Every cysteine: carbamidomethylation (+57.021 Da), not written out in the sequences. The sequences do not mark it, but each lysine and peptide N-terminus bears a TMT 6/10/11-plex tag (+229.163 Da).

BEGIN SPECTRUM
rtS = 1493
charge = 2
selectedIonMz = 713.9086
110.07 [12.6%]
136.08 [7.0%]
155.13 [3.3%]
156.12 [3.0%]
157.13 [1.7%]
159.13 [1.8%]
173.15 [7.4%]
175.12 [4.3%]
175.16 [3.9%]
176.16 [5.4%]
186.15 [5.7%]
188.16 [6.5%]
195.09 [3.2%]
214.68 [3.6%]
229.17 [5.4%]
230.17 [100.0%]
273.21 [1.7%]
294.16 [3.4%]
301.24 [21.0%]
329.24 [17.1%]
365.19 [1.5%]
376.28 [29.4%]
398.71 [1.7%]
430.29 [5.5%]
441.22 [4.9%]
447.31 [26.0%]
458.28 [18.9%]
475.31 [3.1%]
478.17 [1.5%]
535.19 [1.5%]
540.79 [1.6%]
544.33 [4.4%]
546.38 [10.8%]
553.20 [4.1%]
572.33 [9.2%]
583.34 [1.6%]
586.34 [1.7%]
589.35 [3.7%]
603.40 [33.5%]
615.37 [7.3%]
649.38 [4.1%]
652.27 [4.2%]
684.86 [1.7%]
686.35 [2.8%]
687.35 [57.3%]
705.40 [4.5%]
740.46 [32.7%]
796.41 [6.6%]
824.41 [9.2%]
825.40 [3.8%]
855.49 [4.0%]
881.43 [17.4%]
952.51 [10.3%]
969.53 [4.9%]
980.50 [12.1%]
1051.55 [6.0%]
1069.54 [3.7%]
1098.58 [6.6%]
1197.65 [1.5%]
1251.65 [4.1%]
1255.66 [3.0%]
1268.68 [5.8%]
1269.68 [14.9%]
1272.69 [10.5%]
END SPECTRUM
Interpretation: VENDHGVAK (confident)
Molecular formula: C56[13C]8H105N15[15N]2O19 | Calculated monoisotopic mass: 1425.7982 Da | Share of listed intensity explained: 76% | Backbone bonds with an ion: 8 of 8 | From protein: Titin (Ttn, A2ASS6) | Organism: Mus musculus | Precursor neutral mass: 1425.803 Da | Residues the ladder does not order: none
Marked peaks: 376.28 is y1, 447.31 is y2, 546.38 is y3, 603.40 is y4, 740.46 is y5, 855.49 is y6, 969.53 is y7, 1098.58 is y8, 329.24 is b1, 458.28 is b2, 572.33 is b3, 687.35 is b4, 824.41 is b5, 881.43 is b6, 441.22 is b6(2+), 980.50 is b7, 1051.55 is b8, 952.51 is y7-NH3, 540.79 is y8-H2O(2+), 301.24 is a1, 430.29 is a2, 544.33 is a3, 796.41 is a5, 705.40 is parent-NH3(2+), 195.09 is int(HG), 294.16 is int(HGV), 365.19 is int(HGVA), 110.07 is H immonium, 230.17 is intact tag

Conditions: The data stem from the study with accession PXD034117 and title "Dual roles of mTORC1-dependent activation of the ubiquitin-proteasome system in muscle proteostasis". Biological source: Mus musculus. The sample: material: skeletal muscle. Enzymatic digestion was performed using trypsin. Instrument of acquisition: Q Exactive HF.